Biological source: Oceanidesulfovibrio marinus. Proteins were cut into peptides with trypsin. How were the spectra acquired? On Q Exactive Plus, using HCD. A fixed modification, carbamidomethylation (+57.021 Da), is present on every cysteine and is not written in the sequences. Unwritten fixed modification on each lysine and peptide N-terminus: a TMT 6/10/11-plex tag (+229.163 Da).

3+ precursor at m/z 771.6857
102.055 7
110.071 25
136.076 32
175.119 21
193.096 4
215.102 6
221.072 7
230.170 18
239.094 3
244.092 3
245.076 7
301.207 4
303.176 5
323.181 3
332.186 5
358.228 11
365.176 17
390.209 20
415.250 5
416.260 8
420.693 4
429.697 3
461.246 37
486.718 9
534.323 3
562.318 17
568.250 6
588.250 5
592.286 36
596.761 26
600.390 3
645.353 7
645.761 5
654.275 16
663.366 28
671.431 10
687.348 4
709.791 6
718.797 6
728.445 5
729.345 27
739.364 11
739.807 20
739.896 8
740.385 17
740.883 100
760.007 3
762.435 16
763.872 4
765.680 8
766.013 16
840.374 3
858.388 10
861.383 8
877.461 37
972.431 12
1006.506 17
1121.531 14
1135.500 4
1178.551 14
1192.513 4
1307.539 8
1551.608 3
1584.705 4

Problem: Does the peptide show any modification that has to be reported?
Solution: Yes. To be listed: deamidation on N8.

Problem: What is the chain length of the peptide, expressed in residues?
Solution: Residue count: 18.

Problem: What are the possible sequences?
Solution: QGFTVDEN[Deamidated]GYNEHMASQR [99%]

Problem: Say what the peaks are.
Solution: 175.119 is y1; 303.176 is y2; 390.209 is y3; 461.246 is y4; 592.286 is y5; 729.345 is y6; 365.176 is y6²⁺; 858.388 is y7; 429.697 is y7²⁺; 972.431 is y8; 486.718 is y8²⁺; 1135.500 is y9; 568.250 is y9²⁺; 1192.513 is y10; 596.761 is y10²⁺; 1307.539 is y11; 654.275 is y11²⁺; 718.797 is y12²⁺; 1551.608 is y13; 358.228 is b1; 415.250 is b2; 562.318 is b3; 663.366 is b4; 762.435 is b5; 877.461 is b6; 1006.506 is b7; 1121.531 is b8; 1178.551 is b9; 1584.705 is b12; 861.383 is b13²⁺; 840.374 is y7-H2O; 420.693 is y7-H2O²⁺; 588.250 is y10-NH3²⁺; 645.761 is y11-NH3²⁺; 709.791 is y12-H2O²⁺; 645.353 is b4-H2O; 534.323 is a3; 765.680 is p-H2O³⁺; 766.013 is p-NH3³⁺; 215.102 is internal VD; 244.092 is internal NE; 245.076 is internal DE; 102.055 is E immonium; 110.071 is H immonium; 136.076 is Y immonium; 230.170 is tag ion

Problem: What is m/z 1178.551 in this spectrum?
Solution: m/z 1178.551 corresponds to b9, i.e. the first 9 residues (QGFTVDENG), charge 1+.

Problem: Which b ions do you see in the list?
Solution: b1, b2, b3, b4, b5, b6, b7, b8, b9, b12 and b13.

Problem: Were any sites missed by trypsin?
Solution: None.

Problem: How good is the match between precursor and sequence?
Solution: The error is +1.0 ppm relative to the theoretical m/z of 771.6850.